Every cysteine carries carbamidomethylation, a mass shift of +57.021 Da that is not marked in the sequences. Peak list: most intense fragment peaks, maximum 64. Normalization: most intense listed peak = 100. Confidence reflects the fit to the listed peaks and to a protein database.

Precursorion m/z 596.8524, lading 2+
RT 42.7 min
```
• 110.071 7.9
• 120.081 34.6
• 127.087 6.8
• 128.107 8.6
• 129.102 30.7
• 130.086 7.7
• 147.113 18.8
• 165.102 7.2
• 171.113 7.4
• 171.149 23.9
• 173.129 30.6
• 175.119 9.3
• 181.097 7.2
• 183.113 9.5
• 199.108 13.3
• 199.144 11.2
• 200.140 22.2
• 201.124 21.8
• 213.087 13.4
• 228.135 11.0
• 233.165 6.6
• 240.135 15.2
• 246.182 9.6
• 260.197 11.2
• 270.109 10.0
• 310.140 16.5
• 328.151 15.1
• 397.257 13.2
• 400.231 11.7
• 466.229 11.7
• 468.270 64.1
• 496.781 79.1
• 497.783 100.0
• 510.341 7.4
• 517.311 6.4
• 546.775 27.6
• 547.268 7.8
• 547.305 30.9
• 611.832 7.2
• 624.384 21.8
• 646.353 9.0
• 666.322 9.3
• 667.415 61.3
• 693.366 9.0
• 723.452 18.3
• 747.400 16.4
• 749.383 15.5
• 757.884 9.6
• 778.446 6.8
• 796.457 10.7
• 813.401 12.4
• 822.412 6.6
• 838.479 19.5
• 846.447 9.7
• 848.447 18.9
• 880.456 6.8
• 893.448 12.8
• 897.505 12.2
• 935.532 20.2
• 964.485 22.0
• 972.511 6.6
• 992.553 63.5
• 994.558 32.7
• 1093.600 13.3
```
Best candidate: VVPTEPPVQKV
ID confidence: 0.99
Modified residues: none
Elemental formula: C55H93N13O16
Precursor error: +3.3 ppm
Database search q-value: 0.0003
Residues the ladder does not order: P6-Q9, K10-V11
Peaks accounted for:
171.149 → a(2)
199.144 → b(2)
246.182 → y(2)
310.140 → internal-PTE-H2O
328.151 → internal-PTE
497.783 → y(9)++
667.415 → y(6)
778.446 → y(7)-H2O
796.457 → y(7)
897.505 → y(8)
994.558 → y(9)
Likely interfering peptide: VTGPDVNLHLK (2+, m/z 596.84): y(1) 147.113, b(2) 201.124, y(2) 260.197, y(3) 397.257, y(4) 510.341, y(5) 624.384, y(6) 723.452, y(7) 838.479, y(8) 935.532, y(9) 992.553, y(10) 1093.600

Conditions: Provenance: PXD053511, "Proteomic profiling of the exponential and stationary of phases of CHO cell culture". Sample: Cricetulus griseus. Experimental condition: strain: CHO-K1GS (non-antibody producing); material: cell pellet; medium: CD FortiCHO with 4 mM L-glutamine; treatment: cycloheximide before harvest; dose: 100 µg/ml for 5 min; time: 96 h (exponential phase). The proteins had been digested by trypsin. Data were collected with HCD fragmentation on Orbitrap Eclipse.